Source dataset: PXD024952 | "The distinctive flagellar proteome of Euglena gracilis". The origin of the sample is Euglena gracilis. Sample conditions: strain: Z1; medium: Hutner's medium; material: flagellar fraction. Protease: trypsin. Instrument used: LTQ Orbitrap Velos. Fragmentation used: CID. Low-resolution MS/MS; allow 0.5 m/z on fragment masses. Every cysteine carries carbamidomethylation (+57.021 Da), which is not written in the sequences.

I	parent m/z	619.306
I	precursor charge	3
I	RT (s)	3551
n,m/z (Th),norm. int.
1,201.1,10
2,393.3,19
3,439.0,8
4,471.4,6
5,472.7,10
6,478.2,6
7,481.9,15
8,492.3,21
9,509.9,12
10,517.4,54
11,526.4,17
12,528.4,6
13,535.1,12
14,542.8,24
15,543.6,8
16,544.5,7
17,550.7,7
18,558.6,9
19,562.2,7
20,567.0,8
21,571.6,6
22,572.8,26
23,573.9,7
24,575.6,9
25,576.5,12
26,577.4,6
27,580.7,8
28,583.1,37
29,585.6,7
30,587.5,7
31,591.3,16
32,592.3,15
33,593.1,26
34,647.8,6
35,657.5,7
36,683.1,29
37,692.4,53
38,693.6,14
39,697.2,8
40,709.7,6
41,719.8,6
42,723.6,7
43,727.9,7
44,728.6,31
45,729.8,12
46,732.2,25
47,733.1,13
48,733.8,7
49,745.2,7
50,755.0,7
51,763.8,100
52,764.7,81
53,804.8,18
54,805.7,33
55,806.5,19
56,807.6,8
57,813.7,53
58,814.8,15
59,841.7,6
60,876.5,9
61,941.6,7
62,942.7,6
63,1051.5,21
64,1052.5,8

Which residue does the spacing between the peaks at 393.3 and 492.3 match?
The gap is 99.0, which matches valine (V), residue mass 99.1.

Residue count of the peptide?
17 residues in total.

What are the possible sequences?
AVCM[+15.9949]ISNSTAIAEVFAR
Estimated confidence: firm

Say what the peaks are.
763.8,y14++
517.4,b10-H2O++
692.4,y6
583.1,b11++
805.7,y7 or b15++
683.1,b13++
492.3,y4
1051.5,b10
393.3,y3
526.4,b10++
591.3,b5
481.9,b9-H2O++
693.6,y6 13C
876.5,y8
1052.5,b10 13C
439.0,y8++
723.6,b14-H2O++
478.2,b4
841.7,b16++

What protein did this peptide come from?
Tubulin alpha chain (TUBA, P33625), residues 374 to 390; number of other genes with the same peptide: 1.